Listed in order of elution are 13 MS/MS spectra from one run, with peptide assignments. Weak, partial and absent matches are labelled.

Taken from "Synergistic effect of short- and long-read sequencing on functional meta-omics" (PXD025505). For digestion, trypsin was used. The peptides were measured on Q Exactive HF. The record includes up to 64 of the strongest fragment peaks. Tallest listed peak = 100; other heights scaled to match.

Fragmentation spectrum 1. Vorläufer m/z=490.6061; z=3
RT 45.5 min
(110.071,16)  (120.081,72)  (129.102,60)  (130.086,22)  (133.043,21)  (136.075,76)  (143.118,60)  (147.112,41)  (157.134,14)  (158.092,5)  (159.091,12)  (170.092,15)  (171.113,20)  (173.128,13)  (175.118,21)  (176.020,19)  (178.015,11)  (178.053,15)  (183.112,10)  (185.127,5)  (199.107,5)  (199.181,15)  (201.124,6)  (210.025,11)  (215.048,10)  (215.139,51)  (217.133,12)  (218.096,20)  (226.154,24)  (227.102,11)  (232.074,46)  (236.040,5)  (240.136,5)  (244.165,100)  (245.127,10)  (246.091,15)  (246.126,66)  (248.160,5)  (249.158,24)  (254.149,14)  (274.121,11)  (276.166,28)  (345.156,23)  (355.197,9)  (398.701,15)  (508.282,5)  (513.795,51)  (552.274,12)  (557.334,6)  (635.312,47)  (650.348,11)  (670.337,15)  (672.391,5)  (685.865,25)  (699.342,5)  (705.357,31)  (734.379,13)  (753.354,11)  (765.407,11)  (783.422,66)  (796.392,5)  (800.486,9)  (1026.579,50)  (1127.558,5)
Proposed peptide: VAC[Carbamidomethyl]LPEKDSLLPK
ID confidence: 99%
Bonds covered: 7 of 12
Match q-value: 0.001
Peptide ends: one end was not made by the enzyme
Stretches of unproven order: C3-L4, P5-E6, D8-L11
Ions assigned: y1-18 at 129.102 | y1-17 at 130.086 | immonium C(cam) at 133.043 | a2 at 143.118 | y1 at 147.112 | b2 at 171.113 | y2-18 at 226.154 | y2 at 244.165 | int. AC[Carbamidomethyl]L at 345.156 | int. PEK at 355.197 | y9^2 at 513.795 | y11^2 at 650.348 | int. PEKDSL at 670.337 | y6 at 672.391 | y12^2 at 685.865 | y7 at 800.486 | y9 at 1026.579

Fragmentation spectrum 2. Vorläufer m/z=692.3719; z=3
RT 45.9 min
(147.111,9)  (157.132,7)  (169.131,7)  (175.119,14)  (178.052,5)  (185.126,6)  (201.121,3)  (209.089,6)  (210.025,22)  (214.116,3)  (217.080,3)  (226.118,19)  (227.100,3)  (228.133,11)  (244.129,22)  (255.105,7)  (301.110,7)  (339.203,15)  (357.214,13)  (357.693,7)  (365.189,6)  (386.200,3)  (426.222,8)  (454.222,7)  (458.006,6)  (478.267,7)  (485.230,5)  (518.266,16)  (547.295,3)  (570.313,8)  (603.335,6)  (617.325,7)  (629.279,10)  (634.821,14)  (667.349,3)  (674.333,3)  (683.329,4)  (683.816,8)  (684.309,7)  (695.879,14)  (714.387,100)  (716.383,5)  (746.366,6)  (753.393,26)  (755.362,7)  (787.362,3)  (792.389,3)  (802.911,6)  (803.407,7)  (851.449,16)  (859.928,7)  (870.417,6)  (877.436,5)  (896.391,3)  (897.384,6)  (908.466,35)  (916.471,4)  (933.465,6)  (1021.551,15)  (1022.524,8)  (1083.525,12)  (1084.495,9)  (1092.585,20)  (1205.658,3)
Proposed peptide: DKLNVN[Deamidated]GGAIALGHPVGASGAR
ID confidence: 90%
Bonds covered: 13 of 21
Stretches of unproven order: D1-K2, N4-V5, G7-A9, G17-A21
Ions assigned: int. AI-28 at 157.132 | y1 at 175.119 | int. AI at 185.126 | int. NV at 214.116 | b2-18 at 226.118 | b2-17 at 227.100 | int. LN at 228.133 | b2 at 244.129 | int. N[Deamidated]GGA at 301.110 | b3-18 at 339.203 | b3 at 357.214 | y8^2 at 357.693 | y9^2 at 426.222 | b4-17 at 454.222 | y6 at 518.266 | b5 at 570.313 | y13^2 at 603.335 | y7 at 617.325 | b6-18 at 667.349 | y16^2 at 695.879 | y8 at 714.387 | y17^2 at 753.393 | y9 at 851.449 | b9 at 870.417 | y10 at 908.466 | y11 at 1021.551 | y12 at 1092.585 | y13 at 1205.658

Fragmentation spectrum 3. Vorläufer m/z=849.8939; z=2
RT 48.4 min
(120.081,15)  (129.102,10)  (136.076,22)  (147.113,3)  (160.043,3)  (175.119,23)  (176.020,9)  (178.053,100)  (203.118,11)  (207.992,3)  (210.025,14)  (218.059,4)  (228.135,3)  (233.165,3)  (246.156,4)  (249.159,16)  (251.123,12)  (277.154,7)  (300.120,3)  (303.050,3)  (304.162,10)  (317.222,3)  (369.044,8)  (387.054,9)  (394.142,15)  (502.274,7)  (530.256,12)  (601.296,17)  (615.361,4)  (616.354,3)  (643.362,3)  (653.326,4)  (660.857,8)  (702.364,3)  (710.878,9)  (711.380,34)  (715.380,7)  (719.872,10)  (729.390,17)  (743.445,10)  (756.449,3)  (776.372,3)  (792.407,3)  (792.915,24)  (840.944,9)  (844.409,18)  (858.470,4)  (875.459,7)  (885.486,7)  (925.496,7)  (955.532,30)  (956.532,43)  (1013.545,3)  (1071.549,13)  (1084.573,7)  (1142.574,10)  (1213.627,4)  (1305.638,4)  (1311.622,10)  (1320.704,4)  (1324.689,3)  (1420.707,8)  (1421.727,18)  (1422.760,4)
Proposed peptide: FMDYANIDKAPEER
ID confidence: 99%
Bonds covered: 10 of 13
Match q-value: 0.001
Peptide ends: one end was not made by the enzyme
Stretches of unproven order: M2-D3, N6-I7, P11-E12
Ions assigned: immonium F at 120.081 | immonium Y at 136.076 | y1 at 175.119 | a2 at 251.123 | y2 at 304.162 | b3 at 394.142 | y4 at 530.256 | y5 at 601.296 | y11^2 at 653.326 | y6-18 at 711.380 | y6 at 729.390 | y13^2 at 776.372 | y7 at 844.409 | y9 at 1071.549 | y10 at 1142.574 | y11 at 1305.638

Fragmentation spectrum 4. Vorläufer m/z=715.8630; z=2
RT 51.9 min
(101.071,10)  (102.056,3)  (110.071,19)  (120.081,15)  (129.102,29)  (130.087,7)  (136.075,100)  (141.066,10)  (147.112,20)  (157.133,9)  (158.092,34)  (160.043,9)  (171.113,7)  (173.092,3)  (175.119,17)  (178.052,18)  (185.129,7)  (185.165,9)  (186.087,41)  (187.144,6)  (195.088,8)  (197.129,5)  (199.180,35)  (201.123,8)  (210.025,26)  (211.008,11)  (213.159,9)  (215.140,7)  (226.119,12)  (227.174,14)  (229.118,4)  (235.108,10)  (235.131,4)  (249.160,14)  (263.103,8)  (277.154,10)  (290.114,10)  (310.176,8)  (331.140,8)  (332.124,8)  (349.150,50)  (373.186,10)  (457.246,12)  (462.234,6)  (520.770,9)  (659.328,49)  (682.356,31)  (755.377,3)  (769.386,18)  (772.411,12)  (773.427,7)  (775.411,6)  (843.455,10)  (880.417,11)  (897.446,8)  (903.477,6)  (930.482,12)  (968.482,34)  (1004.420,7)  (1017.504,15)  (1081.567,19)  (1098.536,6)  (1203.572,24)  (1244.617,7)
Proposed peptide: NAYLAQSPQFYK at M+1
ID confidence: 99%
Bonds covered: 9 of 11
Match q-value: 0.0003
Stretches of unproven order: N1-A2, P8-Q9
Ions assigned: immonium Q at 101.071 | immonium F at 120.081 | y1-18 at 129.102 | y1-17 at 130.087 | immonium Y at 136.075 | y1 at 147.112 | int. LA-28 at 157.133 | a2 at 158.092 | int. LA at 185.129 | b2 at 186.087 | int. PQ at 226.119 | int. AY at 235.108 | int. YL-28 at 249.160 | int. YL at 277.154 | y2 at 310.176 | b3-18 at 331.140 | b3-17 at 332.124 | b3 at 349.150 | int. PQF at 373.186 | y3 at 457.246 | b4 at 462.234 | y5 at 682.356 | y6 at 769.386 | y7-17 at 880.417 | y7 at 897.446 | y8 at 968.482 | y9 at 1081.567

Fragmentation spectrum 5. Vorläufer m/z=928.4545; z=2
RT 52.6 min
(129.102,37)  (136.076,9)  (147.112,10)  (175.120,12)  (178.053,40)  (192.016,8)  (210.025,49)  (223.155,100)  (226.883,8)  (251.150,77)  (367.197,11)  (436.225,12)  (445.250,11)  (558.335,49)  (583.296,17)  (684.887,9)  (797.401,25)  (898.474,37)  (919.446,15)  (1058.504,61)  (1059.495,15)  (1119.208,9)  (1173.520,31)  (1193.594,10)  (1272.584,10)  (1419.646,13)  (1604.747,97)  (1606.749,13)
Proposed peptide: HIGQFVDC[Carbamidomethyl]PAGDIGVGGR at M+1
ID confidence: 99%
Bonds covered: 9 of 17
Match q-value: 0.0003
Stretches of unproven order: H1-I2, G3-Q4, P9-D12, G14-G17
Ions assigned: y1 at 175.120 | a2 at 223.155 | b2 at 251.150 | b4 at 436.225 | y5 at 445.250 | y6 at 558.335 | b5 at 583.296 | b7 at 797.401 | y10 at 898.474 | precursor-17^2 at 919.446 | y11 at 1058.504 | y12 at 1173.520 | y13 at 1272.584 | y14 at 1419.646 | y16 at 1604.747 | b16-17 at 1606.749

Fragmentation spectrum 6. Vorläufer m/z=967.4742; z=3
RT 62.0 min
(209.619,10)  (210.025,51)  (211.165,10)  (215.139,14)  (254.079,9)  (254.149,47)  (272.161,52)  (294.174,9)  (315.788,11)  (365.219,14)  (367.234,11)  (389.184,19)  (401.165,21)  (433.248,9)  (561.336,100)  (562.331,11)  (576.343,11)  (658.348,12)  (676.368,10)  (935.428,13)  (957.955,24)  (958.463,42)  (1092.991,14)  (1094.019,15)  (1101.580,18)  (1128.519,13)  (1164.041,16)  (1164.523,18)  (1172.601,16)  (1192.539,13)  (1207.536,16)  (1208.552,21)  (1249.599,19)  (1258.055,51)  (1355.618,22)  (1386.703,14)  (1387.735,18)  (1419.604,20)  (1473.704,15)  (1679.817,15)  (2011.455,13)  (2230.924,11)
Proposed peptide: GITITSAATTC[Carbamidomethyl]YWSHSETQKDPVAFK at M+1
ID confidence: 90%
Bonds covered: 10 of 25
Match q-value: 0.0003
Stretches of unproven order: G1-T3, I4-T5, T9-W13, H15-K20, P22-V23, A24-K26
Ions assigned: b3-18 at 254.149 | b3 at 272.161 | y3 at 365.219 | b4-18 at 367.234 | y5 at 561.336 | y6-18 at 658.348 | y6 at 676.368 | y18^2 at 1092.991 | y19^2 at 1128.519 | y20^2 at 1164.041 | y21^2 at 1207.536 | y12 at 1386.703 | y13 at 1473.704

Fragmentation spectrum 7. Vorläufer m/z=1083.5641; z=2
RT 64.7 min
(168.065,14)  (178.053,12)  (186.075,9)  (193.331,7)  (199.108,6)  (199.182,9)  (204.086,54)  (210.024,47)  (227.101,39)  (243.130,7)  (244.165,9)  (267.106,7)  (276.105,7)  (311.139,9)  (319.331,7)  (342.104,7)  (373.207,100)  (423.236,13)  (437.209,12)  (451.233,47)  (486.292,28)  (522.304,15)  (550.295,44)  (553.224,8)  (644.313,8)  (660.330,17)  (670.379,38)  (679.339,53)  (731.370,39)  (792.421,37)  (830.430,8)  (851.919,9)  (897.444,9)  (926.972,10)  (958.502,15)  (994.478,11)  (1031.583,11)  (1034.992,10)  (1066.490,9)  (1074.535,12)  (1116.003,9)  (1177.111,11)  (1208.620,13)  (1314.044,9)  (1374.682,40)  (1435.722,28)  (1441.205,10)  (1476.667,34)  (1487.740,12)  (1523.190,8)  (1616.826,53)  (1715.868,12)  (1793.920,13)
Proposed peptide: LAEHVELSDTIQVAC[Propionamide]LPEK
ID confidence: 75%
Ions assigned: int. PE-28 at 199.108 | int. PE at 227.101 | int. EH at 267.106 | y3 at 373.207 | a4 at 423.236 | int. AEHV at 437.209 | b4 at 451.233 | y4 at 486.292 | a5 at 522.304 | b5 at 550.295 | y5 at 660.330 | b6 at 679.339 | y6 at 731.370 | b7 at 792.421 | y7 at 830.430 | b16^2 at 897.444 | y16^2 at 926.972 | y8 at 958.502 | b9 at 994.478 | precursor-18^2 at 1074.535 | b11 at 1208.620 | y12 at 1374.682 | b13 at 1435.722 | y13 at 1487.740 | y14 at 1616.826 | y15 at 1715.868 | b16 at 1793.920

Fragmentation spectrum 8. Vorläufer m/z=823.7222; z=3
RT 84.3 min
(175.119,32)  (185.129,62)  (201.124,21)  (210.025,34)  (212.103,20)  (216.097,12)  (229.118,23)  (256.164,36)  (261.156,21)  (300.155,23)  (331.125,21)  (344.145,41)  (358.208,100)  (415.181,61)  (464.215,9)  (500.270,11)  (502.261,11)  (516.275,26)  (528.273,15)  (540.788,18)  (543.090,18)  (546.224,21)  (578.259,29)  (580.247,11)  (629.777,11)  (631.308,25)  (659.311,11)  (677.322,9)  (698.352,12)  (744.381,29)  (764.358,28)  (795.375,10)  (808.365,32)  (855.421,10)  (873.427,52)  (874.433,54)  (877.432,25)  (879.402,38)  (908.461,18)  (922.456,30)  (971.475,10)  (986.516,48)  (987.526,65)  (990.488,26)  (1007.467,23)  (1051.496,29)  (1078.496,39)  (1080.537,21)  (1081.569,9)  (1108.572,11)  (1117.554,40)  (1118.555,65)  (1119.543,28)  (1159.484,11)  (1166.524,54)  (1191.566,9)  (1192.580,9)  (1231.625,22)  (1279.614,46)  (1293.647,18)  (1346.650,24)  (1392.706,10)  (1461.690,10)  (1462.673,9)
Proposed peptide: TNDAAGDGTTTATVLAQAMVNEGMK at M+2
ID confidence: 90%
Bonds covered: 10 of 24
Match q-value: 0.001
Stretches of unproven order: T1-N2, A4-V14, E22-K25
Ions assigned: b2 at 216.097 | b3 at 331.125 | y4 at 464.215 | y5 at 578.259 | y6-18 at 659.311 | y6 at 677.322 | y7 at 808.365 | y17-18^2 at 874.433 | y8 at 879.402 | y9 at 1007.467 | y10 at 1078.496 | b13-18 at 1159.484 | y11 at 1191.566

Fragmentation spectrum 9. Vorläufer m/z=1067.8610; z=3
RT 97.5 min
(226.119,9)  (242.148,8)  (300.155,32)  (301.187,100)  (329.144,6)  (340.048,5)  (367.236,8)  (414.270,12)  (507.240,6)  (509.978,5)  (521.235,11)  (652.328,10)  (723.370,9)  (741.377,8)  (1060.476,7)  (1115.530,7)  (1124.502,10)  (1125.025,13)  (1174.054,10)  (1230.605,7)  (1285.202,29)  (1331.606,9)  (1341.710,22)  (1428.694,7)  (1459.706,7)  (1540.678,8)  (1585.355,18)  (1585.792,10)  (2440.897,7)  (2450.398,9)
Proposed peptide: EGIIQEALVETIGC[Carbamidomethyl]SGMTHSAAM[Oxidation]AAEILPGK at M+1
ID confidence: 35%
Other candidates: EGIIQEALVETIGC[Carbamidomethyl]SGM[Oxidation]THSAAMAAEILPGK at M+1 (confidence 25%)
These differ only in where the modification sits.
Ions assigned for the first candidate: int. IQ at 242.148 | b3 at 300.155 | y3 at 301.187 | int. QEA at 329.144 | y4 at 414.270 | b6-18 at 652.328 | b7-18 at 723.370 | b7 at 741.377 | y23^2 at 1174.054 | y24^2 at 1230.605

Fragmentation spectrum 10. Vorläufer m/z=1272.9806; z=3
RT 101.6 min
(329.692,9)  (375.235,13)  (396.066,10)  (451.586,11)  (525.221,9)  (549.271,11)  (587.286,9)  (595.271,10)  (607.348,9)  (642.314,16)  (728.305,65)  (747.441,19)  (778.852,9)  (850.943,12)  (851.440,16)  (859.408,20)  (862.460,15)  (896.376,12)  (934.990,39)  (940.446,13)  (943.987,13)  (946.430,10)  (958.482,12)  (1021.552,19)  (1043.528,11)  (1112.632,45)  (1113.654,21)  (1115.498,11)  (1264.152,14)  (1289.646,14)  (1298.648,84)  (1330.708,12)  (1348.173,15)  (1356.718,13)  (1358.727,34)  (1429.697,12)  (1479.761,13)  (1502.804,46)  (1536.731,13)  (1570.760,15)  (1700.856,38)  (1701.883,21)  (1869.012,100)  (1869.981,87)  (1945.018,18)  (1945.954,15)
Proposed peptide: DGSITSVQAVYVPADDLTDPAPATTFAHLDATTVLSR at M+1
ID confidence: 90%
Bonds covered: 11 of 36
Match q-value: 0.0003
Stretches of unproven order: D1-A9, P13-D19, P20-A21, P22-T25, F26-L29, T32-V34, L35-R37
Ions assigned: y6-18^2 at 329.692 | y3 at 375.235 | b7-18 at 642.314 | y7 at 747.441 | y16^2 at 850.943 | y16^2 13C at 851.440 | b9 at 859.408 | y8 at 862.460 | y18^2 at 934.990 | b10 at 958.482 | y25-18^2 at 1289.646 | y25^2 at 1298.648 | y12 at 1330.708 | y26^2 at 1348.173 | y27^2 at 1429.697 | b31^2 at 1570.760 | y18 at 1869.012

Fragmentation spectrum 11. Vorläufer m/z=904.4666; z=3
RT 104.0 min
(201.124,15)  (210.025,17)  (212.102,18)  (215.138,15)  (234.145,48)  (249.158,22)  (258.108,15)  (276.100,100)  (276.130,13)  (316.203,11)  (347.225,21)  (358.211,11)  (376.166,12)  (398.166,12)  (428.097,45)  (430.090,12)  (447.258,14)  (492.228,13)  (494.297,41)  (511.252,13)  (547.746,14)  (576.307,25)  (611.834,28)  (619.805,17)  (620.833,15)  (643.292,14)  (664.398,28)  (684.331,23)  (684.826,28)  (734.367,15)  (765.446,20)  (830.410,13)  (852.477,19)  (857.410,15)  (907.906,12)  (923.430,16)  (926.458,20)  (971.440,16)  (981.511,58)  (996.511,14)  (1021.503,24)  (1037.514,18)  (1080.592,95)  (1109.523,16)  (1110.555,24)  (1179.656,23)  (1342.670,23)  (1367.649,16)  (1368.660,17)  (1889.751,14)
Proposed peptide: NPADLKWDAVGAEYVVESTGLFLSK at M+2
ID confidence: 99%
Bonds covered: 15 of 24
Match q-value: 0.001
Stretches of unproven order: N1-P2, A3-D4, K6-V10, G11-A12, G20-L21, S24-K25
Ions assigned: int. LS at 201.124 | b2 at 212.102 | y2 at 234.145 | int. GAE at 258.108 | y3 at 347.225 | b4 at 398.166 | y4 at 494.297 | b5 at 511.252 | b12^2 at 619.805 | y6 at 664.398 | b13^2 at 684.331 | y7 at 765.446 | y8 at 852.477 | b8-17 at 923.430 | y9 at 981.511 | y10 at 1080.592 | b10 at 1110.555 | y11 at 1179.656 | b13 at 1367.649 | b13 13C at 1368.660

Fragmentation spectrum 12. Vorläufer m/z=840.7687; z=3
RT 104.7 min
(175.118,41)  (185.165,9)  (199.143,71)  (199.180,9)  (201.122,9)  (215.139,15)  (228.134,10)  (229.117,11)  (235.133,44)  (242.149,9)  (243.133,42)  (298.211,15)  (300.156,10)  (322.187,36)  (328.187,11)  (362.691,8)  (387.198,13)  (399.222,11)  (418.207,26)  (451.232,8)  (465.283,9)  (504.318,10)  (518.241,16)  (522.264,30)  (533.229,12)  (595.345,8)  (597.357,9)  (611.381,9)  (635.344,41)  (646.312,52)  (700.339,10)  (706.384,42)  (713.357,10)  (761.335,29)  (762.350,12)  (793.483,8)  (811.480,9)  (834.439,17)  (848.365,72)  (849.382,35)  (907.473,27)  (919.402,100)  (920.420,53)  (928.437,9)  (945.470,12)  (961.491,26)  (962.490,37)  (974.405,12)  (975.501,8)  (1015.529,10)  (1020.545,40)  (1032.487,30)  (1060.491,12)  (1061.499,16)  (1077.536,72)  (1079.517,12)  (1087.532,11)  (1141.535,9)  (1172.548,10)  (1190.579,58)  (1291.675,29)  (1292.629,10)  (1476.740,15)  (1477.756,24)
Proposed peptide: VVVLDALTYAGNLGTIASDIDNER at M+1
ID confidence: 50%
Other candidates: VVVLDALTYAGN[Deamidated]LGTIASDIDNER (confidence 50%)
Either deamidation, or the instrument picked a heavier isotope.
Ions assigned for the first candidate: y1 at 175.118 | b2 at 199.143 | b3 at 298.211 | int. LDA at 300.156 | int. VLD at 328.187 | int. VLDA at 399.222 | y3 at 418.207 | y4 at 533.229 | b6 at 597.357 | y5 at 646.312 | y13-18^2 at 700.339 | y6 at 761.335 | b8-18 at 793.483 | b8 at 811.480 | precursor-18^3 at 834.439 | y7 at 848.365 | y8 at 919.402 | y9 at 1032.487 | y11-18 at 1172.548

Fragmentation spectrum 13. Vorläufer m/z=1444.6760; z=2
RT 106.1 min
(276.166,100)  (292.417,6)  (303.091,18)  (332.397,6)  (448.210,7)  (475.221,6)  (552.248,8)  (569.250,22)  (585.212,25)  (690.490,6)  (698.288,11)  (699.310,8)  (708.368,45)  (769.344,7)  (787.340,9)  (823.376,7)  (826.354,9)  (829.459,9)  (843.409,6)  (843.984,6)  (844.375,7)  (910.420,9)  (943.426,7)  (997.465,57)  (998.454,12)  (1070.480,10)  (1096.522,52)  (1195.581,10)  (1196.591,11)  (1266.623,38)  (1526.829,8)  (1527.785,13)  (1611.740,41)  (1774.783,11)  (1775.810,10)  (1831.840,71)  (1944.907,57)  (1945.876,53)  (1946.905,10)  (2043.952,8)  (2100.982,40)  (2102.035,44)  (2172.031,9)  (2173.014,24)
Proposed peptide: EASEGELAGVLGYTEDAVVSSDFLGDTR at M+1
ID confidence: 99%
Bonds covered: 16 of 27
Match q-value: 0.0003
Stretches of unproven order: E1-L7, T14-D16, F23-L24, G25-D26, T27-R28
Ions assigned: y2 at 276.166 | y4 at 448.210 | b6-18 at 585.212 | b7-18 at 698.288 | y6 at 708.368 | b8-18 at 769.344 | b8 at 787.340 | y7 at 823.376 | b9-18 at 826.354 | b9 at 844.375 | y8 at 910.420 | b10 at 943.426 | y9 at 997.465 | y10 at 1096.522 | y11 at 1195.581 | y11 13C at 1196.591 | y12 at 1266.623 | y15 at 1611.740 | y16 at 1774.783 | y17 at 1831.840 | y18 at 1944.907 | y19 at 2043.952 | y20 at 2100.982 | y21 at 2172.031